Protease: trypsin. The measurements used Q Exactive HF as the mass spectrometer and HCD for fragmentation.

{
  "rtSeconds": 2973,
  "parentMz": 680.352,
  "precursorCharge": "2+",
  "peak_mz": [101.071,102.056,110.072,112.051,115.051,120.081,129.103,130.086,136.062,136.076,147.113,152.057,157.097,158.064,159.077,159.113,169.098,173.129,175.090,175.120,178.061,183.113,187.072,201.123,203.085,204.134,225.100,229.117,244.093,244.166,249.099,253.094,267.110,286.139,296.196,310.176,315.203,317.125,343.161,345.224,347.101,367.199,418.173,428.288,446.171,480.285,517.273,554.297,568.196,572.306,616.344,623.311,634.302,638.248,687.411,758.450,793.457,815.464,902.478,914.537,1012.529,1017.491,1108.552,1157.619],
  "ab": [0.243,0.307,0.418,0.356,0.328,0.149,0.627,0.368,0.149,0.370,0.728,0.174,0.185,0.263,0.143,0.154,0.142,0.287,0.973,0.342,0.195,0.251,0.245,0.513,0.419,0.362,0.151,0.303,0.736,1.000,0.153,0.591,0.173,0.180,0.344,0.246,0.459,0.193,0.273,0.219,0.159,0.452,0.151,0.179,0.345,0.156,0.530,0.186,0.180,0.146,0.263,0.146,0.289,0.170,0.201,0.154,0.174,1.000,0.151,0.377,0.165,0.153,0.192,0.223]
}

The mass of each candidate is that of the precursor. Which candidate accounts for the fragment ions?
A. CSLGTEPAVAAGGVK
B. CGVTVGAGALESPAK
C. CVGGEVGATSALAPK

Best fit: C

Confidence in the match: 0.99
Explained peaks: 147.11 y1 +K | 244.17 y2 +P | 315.20 y3 +A | 428.29 y4 +L | 687.41 y7 +TSA | 758.45 y8 +A | 815.46 y9 +G | 914.54 y10 +V | 1157.62 y13 +GGE | 203.09 b2 +CV | 317.13 b4 +GG | 446.17 b5 +E | 129.10 y1-H2O | 130.09 y1-NH3 | 175.09 a2 | 418.17 a5 | 244.09 int GGE | 286.14 int GEV | 343.16 int VGGE | 102.06 imm(E)